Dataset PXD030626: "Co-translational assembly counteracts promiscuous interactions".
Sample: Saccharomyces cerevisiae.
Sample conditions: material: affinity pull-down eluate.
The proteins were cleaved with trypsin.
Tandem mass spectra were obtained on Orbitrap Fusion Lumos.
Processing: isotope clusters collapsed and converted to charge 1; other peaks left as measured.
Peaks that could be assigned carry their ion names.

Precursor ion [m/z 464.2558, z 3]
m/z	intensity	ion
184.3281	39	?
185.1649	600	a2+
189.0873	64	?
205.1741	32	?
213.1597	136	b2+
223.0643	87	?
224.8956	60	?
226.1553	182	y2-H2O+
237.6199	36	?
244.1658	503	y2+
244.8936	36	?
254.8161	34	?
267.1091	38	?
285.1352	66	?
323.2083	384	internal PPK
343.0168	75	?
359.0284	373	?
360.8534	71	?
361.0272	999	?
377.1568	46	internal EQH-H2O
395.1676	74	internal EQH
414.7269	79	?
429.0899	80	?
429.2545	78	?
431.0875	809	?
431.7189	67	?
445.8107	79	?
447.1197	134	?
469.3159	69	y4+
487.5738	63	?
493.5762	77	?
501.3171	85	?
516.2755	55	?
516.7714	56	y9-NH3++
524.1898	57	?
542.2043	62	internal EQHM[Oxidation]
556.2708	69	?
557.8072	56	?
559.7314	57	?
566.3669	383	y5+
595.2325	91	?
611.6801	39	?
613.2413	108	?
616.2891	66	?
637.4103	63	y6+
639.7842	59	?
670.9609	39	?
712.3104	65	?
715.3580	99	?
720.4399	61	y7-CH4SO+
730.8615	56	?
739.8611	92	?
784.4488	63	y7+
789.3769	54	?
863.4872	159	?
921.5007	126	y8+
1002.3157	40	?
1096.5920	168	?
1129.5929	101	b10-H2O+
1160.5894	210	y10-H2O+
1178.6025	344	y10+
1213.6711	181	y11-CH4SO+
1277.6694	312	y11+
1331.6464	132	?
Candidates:
1) LVEQHM[Oxidation]APPKPK [99%]
Modifications: oxidation on M6
Formula: C62H103N17O17S
Calculated mass: 1389.7439 Da
Error: +1.2 ppm
Bond coverage: 8 of 11
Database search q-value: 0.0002
Protein match: COPII coat assembly protein SEC16 (SEC16, P48415)
Location: 1844-1855
Protein's organism: Saccharomyces cerevisiae
Precursor neutral mass: 1389.746 Da
Order taken from the database: E3-Q4, P9-K10, P11-K12